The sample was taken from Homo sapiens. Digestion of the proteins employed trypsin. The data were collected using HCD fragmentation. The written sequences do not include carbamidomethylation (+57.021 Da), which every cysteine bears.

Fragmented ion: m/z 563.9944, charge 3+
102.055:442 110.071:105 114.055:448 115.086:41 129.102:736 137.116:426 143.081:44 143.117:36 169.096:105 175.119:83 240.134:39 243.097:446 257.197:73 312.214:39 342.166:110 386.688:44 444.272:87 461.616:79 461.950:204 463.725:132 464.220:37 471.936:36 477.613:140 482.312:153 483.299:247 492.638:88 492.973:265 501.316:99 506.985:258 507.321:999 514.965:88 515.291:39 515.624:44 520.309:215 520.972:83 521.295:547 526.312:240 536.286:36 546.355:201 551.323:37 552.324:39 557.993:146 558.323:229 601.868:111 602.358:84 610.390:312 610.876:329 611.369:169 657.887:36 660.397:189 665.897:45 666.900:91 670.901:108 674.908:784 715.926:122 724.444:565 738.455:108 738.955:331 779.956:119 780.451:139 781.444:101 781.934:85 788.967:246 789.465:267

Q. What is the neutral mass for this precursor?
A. The calculation (m/z − 1.00728) × 3 returns 1688.961 Da.

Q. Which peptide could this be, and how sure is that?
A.
1) (ac)-AEVEQKKKRTFRK	0.99

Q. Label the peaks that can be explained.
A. [(551.323, "y4"), (482.312, "y7++"), (546.355, "y8++"), (610.390, "y9++"), (674.908, "y10++"), (724.444, "y11++"), (483.299, "y11+++"), (788.967, "y12++"), (526.312, "y12+++"), (114.055, "b1"), (243.097, "b2"), (342.166, "b3"), (129.102, "y1-H2O"), (601.868, "y9-NH3++"), (665.897, "y10-H2O++"), (715.926, "y11-NH3++"), (779.956, "y12-H2O++"), (780.451, "y12-NH3++"), (557.993, "p-H2O+++"), (558.323, "p-NH3+++"), (102.055, "E immonium"), (789.465, "y12++ isotope")]